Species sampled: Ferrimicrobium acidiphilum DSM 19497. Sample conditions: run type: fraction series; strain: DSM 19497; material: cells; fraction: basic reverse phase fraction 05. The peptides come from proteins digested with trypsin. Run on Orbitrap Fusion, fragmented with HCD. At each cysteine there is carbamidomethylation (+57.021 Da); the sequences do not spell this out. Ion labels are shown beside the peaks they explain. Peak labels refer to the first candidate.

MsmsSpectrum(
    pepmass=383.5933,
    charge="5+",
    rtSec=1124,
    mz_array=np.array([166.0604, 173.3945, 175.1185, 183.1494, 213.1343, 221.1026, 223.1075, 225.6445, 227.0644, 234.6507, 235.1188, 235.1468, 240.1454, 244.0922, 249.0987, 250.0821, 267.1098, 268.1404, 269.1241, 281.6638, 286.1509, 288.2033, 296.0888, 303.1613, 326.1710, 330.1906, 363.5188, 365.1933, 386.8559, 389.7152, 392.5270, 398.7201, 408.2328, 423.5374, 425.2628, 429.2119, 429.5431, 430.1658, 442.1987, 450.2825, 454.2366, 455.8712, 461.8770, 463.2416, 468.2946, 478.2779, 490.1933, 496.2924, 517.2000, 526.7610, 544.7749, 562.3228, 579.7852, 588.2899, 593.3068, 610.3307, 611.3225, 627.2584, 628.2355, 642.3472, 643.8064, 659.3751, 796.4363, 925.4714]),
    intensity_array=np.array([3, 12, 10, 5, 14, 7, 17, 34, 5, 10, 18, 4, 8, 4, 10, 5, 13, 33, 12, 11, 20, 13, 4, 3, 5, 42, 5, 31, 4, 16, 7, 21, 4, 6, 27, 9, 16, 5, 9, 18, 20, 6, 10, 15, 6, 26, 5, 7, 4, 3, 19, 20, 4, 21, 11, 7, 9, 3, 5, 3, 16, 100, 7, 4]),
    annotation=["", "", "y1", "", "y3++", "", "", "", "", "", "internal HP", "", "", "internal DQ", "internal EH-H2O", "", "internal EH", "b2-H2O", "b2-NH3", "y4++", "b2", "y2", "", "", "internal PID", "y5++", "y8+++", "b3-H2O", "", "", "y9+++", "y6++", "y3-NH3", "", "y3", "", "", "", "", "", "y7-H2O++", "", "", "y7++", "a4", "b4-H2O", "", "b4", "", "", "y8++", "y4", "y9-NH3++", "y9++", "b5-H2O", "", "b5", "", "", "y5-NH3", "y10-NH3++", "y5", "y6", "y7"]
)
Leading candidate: ERPIDQSYEHPHHLR
Conf.: 0.99
PTMs: none; Formula: C83H124N28O25; Backbone bonds with an ion: 12 of 14; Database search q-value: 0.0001; Protein match: Putative undecaprenyl-diphosphatase YbjG (ybjG1, A0A0D8FXY5)